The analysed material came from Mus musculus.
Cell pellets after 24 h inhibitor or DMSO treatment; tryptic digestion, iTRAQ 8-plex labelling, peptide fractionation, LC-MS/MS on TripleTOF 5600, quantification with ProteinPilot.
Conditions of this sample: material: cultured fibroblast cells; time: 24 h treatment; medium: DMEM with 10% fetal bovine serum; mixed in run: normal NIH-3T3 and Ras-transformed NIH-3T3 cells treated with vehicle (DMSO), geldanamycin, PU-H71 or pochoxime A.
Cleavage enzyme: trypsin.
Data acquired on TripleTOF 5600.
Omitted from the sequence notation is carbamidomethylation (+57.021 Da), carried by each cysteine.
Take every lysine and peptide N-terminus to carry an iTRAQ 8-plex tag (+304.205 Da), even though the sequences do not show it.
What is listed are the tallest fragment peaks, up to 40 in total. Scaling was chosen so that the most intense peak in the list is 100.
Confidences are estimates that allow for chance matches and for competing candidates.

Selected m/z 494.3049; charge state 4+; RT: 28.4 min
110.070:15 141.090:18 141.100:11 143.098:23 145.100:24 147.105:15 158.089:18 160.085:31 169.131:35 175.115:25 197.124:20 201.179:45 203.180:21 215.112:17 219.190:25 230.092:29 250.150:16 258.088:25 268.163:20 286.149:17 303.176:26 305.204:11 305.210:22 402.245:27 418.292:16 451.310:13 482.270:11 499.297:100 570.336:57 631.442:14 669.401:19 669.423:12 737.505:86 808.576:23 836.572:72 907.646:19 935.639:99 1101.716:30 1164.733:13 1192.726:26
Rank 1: KVVPCLVAPVAGR, probability 0.99
Elemental formula: C75[13C]14H156N24[15N]2O21S | Calculated mass: 1973.2069 Da | Error: -8.3 ppm | Protein: Filamin-B (Flnb, Q80X90) | Taxon: Mus musculus | Observed mass: 1973.190 Da | Order not fixed by the main ion series: P4-C5, A11-G12
Peaks accounted for: 158.089 = y(1)-NH3, 175.115 = y(1), 215.112 = y(2)-NH3, 230.092 = PC-CO internal, 250.150 = y(5)^2+, 258.088 = PC internal, 268.163 = VAP internal, 286.149 = y(3)-NH3, 303.176 = y(3), 305.210 = cleaved tag, 402.245 = y(4), 482.270 = y(5)-NH3, 499.297 = y(5), 570.336 = y(6), 669.401 = y(7), 737.505 = b(1), 808.576 = a(2), 836.572 = b(2), 907.646 = a(3), 935.639 = b(3), 1164.733 = a(5), 1192.726 = b(5)